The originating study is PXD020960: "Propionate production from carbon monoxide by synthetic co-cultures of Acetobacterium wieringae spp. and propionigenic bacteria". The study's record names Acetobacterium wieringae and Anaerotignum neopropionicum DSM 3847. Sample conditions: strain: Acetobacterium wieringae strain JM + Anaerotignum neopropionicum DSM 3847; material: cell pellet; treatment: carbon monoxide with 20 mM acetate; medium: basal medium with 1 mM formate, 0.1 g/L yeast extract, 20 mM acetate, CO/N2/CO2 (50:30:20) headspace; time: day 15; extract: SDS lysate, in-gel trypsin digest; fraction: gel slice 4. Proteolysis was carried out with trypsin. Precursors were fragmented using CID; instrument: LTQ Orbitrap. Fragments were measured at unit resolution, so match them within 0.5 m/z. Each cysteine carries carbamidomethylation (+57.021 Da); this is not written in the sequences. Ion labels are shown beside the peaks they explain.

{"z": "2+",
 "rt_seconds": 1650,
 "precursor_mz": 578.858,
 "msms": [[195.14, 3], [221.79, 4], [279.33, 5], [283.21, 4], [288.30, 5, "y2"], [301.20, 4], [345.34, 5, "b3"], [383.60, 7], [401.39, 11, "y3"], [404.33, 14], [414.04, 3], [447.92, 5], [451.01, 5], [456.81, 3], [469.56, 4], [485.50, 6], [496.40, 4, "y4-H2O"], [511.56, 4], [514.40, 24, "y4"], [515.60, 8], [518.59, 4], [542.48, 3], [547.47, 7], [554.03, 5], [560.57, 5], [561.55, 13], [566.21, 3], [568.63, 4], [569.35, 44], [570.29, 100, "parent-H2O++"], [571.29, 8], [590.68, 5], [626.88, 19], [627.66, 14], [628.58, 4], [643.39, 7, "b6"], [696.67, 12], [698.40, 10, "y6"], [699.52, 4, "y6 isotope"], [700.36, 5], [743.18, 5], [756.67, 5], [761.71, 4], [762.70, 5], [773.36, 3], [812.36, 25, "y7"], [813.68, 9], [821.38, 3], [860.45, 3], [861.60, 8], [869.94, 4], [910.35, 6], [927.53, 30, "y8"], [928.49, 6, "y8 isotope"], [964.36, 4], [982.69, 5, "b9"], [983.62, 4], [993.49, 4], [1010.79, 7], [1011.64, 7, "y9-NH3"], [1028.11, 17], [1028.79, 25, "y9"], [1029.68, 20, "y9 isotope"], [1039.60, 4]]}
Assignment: KTDNAIIIIR, probability 0.99
PTMs: none
Molecular formula: C51H93N15O15
Calculated mass: 1155.6976 Da
Explained intensity: 46%
Cleavages seen: 8 of 9
Protein: ACT domain protein (ACWI_22440, A0A1F2PGF4)
Location: 106-115
Protein's organism: Acetobacterium wieringae
Stretches of unproven order: A5-I6